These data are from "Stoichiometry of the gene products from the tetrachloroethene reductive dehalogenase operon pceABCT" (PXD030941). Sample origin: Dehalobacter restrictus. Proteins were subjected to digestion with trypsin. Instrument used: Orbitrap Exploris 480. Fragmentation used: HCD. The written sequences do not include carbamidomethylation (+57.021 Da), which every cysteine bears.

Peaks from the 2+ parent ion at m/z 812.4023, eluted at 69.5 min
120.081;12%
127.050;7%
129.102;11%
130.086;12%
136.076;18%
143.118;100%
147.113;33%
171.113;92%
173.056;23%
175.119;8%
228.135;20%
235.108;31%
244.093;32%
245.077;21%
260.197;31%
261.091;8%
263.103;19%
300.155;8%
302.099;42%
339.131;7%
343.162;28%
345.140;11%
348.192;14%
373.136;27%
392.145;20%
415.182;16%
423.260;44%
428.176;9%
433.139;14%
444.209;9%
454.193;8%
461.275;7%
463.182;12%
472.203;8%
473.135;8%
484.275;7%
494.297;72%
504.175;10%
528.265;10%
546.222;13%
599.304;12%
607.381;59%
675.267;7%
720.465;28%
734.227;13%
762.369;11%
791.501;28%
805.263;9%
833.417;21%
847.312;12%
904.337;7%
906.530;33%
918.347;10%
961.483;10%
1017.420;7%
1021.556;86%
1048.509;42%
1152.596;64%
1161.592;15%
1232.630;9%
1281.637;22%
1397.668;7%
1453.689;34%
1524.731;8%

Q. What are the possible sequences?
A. VAGDEMDDAIIAYIK (0.99)

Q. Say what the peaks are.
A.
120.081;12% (unassigned)
127.050;7% (unassigned)
129.102;11% (y(1)-H2O)
130.086;12% (y(1)-NH3)
136.076;18% (Y immonium)
143.118;100% (a(2))
147.113;33% (y(1))
171.113;92% (b(2))
173.056;23% (GD internal)
175.119;8% (unassigned)
228.135;20% (b(3))
235.108;31% (AY internal)
244.093;32% (AGD internal)
245.077;21% (DE internal)
260.197;31% (y(2))
261.091;8% (EM internal)
263.103;19% (unassigned)
300.155;8% (DAI internal)
302.099;42% (GDE internal)
339.131;7% (unassigned)
343.162;28% (b(4))
345.140;11% (unassigned)
348.192;14% (IAY internal)
373.136;27% (AGDE internal)
392.145;20% (unassigned)
415.182;16% (DDAI internal)
423.260;44% (y(3))
428.176;9% (unassigned)
433.139;14% (GDEM internal)
444.209;9% (a(5))
454.193;8% (b(5)-H2O)
461.275;7% (IIAY internal)
463.182;12% (unassigned)
472.203;8% (b(5))
473.135;8% (unassigned)
484.275;7% (unassigned)
494.297;72% (y(4))
504.175;10% (unassigned)
528.265;10% (unassigned)
546.222;13% (unassigned)
599.304;12% (unassigned)
607.381;59% (y(5))
675.267;7% (unassigned)
720.465;28% (y(6))
734.227;13% (unassigned)
762.369;11% (unassigned)
791.501;28% (y(7))
805.263;9% (unassigned)
833.417;21% (unassigned)
847.312;12% (unassigned)
904.337;7% (b(9))
906.530;33% (y(8))
918.347;10% (unassigned)
961.483;10% (unassigned)
1017.420;7% (b(10))
1021.556;86% (y(9))
1048.509;42% (unassigned)
1152.596;64% (y(10))
1161.592;15% (unassigned)
1232.630;9% (unassigned)
1281.637;22% (y(11))
1397.668;7% (unassigned)
1453.689;34% (y(13))
1524.731;8% (y(14))
Further peaks fit a co-eluting peptide: DFEALSQGVEMIER (2+, m/z 812.39): y(1) 175.119, b(2) 263.103, b(3) 392.145, b(4) 463.182, y(7) 833.417, y(8) 961.483, y(9) 1048.509, y(10) 1161.592, y(11) 1232.630